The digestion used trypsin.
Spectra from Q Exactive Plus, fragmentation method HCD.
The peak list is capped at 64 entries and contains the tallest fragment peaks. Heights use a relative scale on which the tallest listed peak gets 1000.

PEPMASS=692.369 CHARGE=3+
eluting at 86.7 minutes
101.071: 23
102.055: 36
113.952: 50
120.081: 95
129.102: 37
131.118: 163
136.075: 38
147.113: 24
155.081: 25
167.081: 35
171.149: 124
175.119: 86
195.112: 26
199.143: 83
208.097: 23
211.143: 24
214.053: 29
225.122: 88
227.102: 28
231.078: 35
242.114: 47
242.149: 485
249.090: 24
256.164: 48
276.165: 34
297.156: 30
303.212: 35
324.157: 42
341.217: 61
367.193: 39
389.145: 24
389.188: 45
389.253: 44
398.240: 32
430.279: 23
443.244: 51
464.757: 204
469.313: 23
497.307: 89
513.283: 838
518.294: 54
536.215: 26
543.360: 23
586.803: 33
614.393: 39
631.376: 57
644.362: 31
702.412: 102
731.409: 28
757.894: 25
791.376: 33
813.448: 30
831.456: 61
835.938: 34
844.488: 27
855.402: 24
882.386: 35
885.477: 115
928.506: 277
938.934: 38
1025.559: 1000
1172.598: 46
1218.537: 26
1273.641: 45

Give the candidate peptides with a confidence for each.
LQVGVFSATM(ox)PPEALEITR
Chance of being right: 0.99

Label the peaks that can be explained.
101.071 [imm(Q)], 102.055 [imm(E)], 120.081 [imm(F)], 175.119 [y1], 195.112 [internal PP], 225.122 [b2-NH3], 227.102 [internal PE], 231.078 [internal TM(ox)-H2O], 242.149 [b2], 249.090 [internal TM(ox)], 256.164 [internal VGV], 276.165 [y2], 324.157 [internal PPE], 341.217 [b3], 389.253 [y3], 398.240 [b4], 464.757 [y8 2+], 469.313 [a5], 497.307 [b5], 513.283 [y9 2+], 518.294 [y4], 586.803 [y10 2+], 631.376 [y5], 702.412 [y6], 731.409 [b7], 813.448 [y7-H2O], 831.456 [y7], 885.477 [b9-H2O], 928.506 [y8], 1025.559 [y9], 1172.598 [y10], 1273.641 [y11]

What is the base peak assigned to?
For m/z 1025.559, the assignment is y9: the last 9 residues (PPEALEITR), charge 1+.

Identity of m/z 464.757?
What appears at m/z 464.757 is y8 2+, namely the last 8 residues (PEALEITR), charge 2+.

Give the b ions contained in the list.
b2, b3, b4, b5 and b7.

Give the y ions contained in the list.
y1, y2, y3, y4, y5, y6, y7, y8, y9, y10 and y11.